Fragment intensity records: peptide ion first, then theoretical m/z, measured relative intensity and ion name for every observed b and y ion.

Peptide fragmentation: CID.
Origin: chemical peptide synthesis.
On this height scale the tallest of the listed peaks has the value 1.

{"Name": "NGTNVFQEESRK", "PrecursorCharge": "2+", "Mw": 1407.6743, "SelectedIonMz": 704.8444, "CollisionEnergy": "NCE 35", "mz_values": [273.119,303.214,387.162,388.698,390.246,462.233,486.231,511.767,519.289,568.788,619.312,631.792,633.299,647.823,648.331,761.358,776.390,890.400,923.458,1019.443,1022.527,1136.569,1237.617,1262.576], "intensity_values": [0.02,0.04,0.05,0.01,0.14,0.02,0.18,0.41,0.18,0.27,0.34,0.24,0.10,0.32,0.48,0.02,0.31,0.04,1.00,0.06,0.20,0.21,0.01,0.14], "annotation": ["b3","y2","b4","y6^2+","y3","y7^2+","b5","y8^2+","y4","y9^2+","y10^2+","b11^2+","b6","y11^2+","y5","b7","y6","b8","y7","b9","y8","y9","y10","b11"]}

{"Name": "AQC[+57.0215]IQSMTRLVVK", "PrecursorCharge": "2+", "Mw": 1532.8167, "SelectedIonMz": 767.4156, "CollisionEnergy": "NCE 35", "mz_values": [246.181,345.250,360.134,458.334,467.281,473.218,531.310,538.752,595.294,601.276,614.435,644.829,667.868,688.308,694.363,715.482,731.897,819.349,846.523,933.555,1061.614,1076.498,1174.698,1189.582,1288.650,1334.728,1387.719], "intensity_values": [0.22,0.13,0.22,0.22,0.09,0.13,0.17,0.43,0.65,0.17,0.22,0.13,0.83,0.13,0.30,0.39,0.70,0.09,0.17,0.48,0.57,0.17,0.13,0.26,1.00,0.13,0.52], "annotation": ["y2","y3","b3","y4","y8^2+","b4","y9^2+","b9^2+","b10^2+","b5","y5","b11^2+","y11^2+","b6","b12^2+","y6","y12^2+","b7","y7","y8","y9","b9","y10","b10","b11","y11","b12"]}

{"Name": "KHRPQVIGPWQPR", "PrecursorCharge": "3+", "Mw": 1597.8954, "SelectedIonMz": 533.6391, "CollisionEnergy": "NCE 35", "mz_values": [175.119,272.172,342.185,370.696,373.725,400.230,422.262,427.238,430.267,458.777,519.315,586.310,589.327,664.373,667.378,683.362,712.899,735.907,740.384,746.442,853.468,859.526,916.548], "intensity_values": [0.01,0.02,0.04,0.04,0.03,0.02,0.06,0.01,0.10,0.04,0.02,0.02,0.02,0.02,0.08,0.11,0.02,1.00,0.15,0.01,0.03,0.01,0.01], "annotation": ["y1","y2","y5^2+","y6^2+","b6^2+","y3","b3","y7^2+","b7^2+","b8^2+","b4","y4","y10^2+","b11^2+","y11^2+","y5","b12^2+","y12^2+","y6","b6","y7","b7","b8"]}

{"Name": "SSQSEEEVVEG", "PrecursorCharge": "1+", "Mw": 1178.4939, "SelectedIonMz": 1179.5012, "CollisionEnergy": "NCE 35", "mz_values": [648.247,661.304,777.290,876.358,877.379,975.427,1005.437,1104.469], "intensity_values": [0.02,0.02,0.11,0.63,0.06,0.87,0.07,1.00], "annotation": ["b6","y6","b7","b8","y8","b9","y9","b10"]}

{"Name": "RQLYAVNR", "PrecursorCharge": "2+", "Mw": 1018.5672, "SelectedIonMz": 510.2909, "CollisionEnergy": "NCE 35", "mz_values": [175.119,285.167,289.162,388.230,398.251,459.267,561.314,622.331,632.352,731.420,735.415,845.463,863.473], "intensity_values": [0.33,0.05,0.05,0.10,0.14,0.14,0.24,0.24,0.52,0.86,0.48,0.86,1.00], "annotation": ["y1","b2","y2","y3","b3","y4","b4","y5","b5","b6","y6","b7","y7"]}

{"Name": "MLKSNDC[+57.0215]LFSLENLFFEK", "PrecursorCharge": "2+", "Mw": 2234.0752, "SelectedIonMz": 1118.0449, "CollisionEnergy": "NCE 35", "mz_values": [373.227,423.224,460.259,555.260,570.292,574.302,655.318,683.376,689.329,719.839,776.860,797.419,831.398,833.402,849.359,888.419,906.937,926.462,931.935,962.443,980.471,995.983,1039.546,1044.992,1052.525,1109.512,1126.578,1196.544,1273.646,1309.628,1386.730,1438.671,1546.761,1552.713,1661.788,1665.797,1775.831,1812.866,1862.863,1959.934,1990.958], "intensity_values": [0.02,0.15,0.05,0.01,0.28,0.06,0.01,0.12,0.38,0.03,0.01,0.36,0.05,0.04,0.09,0.01,0.02,0.35,0.02,0.21,0.06,1.00,0.28,0.08,0.13,0.44,0.46,0.10,0.56,0.18,0.22,0.19,0.82,0.08,0.15,0.18,0.15,0.20,0.43,0.09,0.02], "annotation": ["b3","y3","b4","b9^2+","y4","b5","b11^2+","y5","b6","b12^2+","b13^2+","y6","y13^2+","b14^2+","b7","y14^2+","b15^2+","y7","y15^2+","b8","b16^2+","y16^2+","y8","b17^2+","y17^2+","b9","y9","b10","y10","b11","y11","b12","y12","b13","y13","b14","y14","b15","y15","b16","y16"]}

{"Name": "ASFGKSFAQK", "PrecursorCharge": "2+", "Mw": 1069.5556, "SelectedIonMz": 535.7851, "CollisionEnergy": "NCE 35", "mz_values": [159.076,275.171,289.650,306.145,346.208,354.706,363.166,383.216,456.751,462.732,491.261,493.277,500.267,578.293,580.309,708.404,725.362,765.425,796.399,912.494,924.457], "intensity_values": [0.01,0.03,0.02,0.01,0.06,0.03,0.04,0.09,1.00,0.01,0.12,0.07,0.45,0.03,0.34,0.11,0.05,0.35,0.09,0.11,0.16], "annotation": ["b2","y2","b6^2+","b3","y3","y6^2+","b4","y7^2+","y8^2+","b9^2+","b5","y4","y9^2+","b6","y5","y6","b7","y7","b8","y8","b9"]}

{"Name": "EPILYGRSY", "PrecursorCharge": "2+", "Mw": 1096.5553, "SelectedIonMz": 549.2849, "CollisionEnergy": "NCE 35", "mz_values": [182.081,227.103,269.113,379.695,425.214,436.237,453.271,458.748,482.236,616.334,645.299,758.383,871.467,916.489], "intensity_values": [0.03,0.02,0.03,0.01,0.03,0.13,0.02,0.03,1.00,0.01,0.47,0.18,0.01,0.01], "annotation": ["y1","b2","y2","y6^2+","y3","y7^2+","b4","b8^2+","y4","b5","y5","y6","y7","b8"]}

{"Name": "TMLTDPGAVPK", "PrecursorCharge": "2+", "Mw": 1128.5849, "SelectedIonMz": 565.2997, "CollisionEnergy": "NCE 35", "mz_values": [233.095,244.166,343.234,346.180,447.227,449.256,471.293,514.776,683.372,716.328,784.420,787.365,886.434,897.504,983.487], "intensity_values": [0.32,0.24,0.07,0.16,0.10,0.21,0.01,0.06,0.20,0.02,0.56,0.09,0.43,1.00,0.02], "annotation": ["b2","y2","y3","b3","b4","y9^2+","y5","y10^2+","y7","b7","y8","b8","b9","y9","b10"]}

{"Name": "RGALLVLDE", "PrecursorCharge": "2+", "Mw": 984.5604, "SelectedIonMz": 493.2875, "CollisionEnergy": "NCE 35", "mz_values": [148.060,199.629,263.087,305.705,362.247,376.171,398.251,419.761,475.240,511.335,588.324,610.404,701.408,723.488,838.515], "intensity_values": [0.09,0.01,0.54,0.02,0.16,0.50,0.07,0.27,0.27,0.33,0.05,0.98,0.01,1.00,0.53], "annotation": ["y1","b4^2+","y2","b6^2+","b7^2+","y3","b4","b8^2+","y4","b5","y5","b6","y6","b7","b8"]}

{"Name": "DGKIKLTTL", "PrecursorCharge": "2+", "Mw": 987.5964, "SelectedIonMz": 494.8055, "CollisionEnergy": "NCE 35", "mz_values": [233.150,301.151,334.197,378.734,408.781,414.235,429.258,437.292,447.281,542.330,575.376,655.414,688.460,756.461,857.509], "intensity_values": [0.15,0.06,0.03,0.06,0.11,0.19,0.20,1.00,0.02,0.05,0.21,0.10,0.33,0.17,0.05], "annotation": ["y2","b3","y3","b7^2+","y7^2+","b4","b8^2+","y8^2+","y4","b5","y5","b6","y6","b7","b8"]}